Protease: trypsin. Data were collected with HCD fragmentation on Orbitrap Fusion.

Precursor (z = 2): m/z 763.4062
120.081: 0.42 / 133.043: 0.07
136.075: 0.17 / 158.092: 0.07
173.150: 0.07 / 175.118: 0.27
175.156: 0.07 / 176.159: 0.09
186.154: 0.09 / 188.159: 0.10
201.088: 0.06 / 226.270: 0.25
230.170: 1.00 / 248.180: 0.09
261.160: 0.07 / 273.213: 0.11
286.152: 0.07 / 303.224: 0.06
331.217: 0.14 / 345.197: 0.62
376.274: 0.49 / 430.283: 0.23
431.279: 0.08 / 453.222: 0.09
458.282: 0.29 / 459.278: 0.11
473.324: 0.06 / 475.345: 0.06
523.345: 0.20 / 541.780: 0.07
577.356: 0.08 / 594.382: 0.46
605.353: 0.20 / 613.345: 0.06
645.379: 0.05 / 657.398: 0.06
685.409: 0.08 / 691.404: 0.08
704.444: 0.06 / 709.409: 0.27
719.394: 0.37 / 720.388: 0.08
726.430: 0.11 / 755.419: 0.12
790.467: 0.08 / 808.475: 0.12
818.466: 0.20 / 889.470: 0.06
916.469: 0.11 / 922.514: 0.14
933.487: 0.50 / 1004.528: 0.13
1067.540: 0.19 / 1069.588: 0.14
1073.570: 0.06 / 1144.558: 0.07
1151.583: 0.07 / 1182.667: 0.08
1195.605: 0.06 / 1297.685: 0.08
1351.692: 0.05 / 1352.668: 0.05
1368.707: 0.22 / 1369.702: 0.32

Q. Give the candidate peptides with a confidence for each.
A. [+229.1629]-TQPGLFAEMFR [99%]

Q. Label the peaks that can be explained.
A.
Imm-F	120.081
y1-NH3	158.092
y1	175.118
whole tag	230.170
a1	303.224
b1	331.217
a2	431.279
y3	453.222
b2	459.278
b4	613.345
b5-NH3	709.409
b5	726.430
y9	1067.540
b8	1073.570
y10	1195.605
b10	1351.692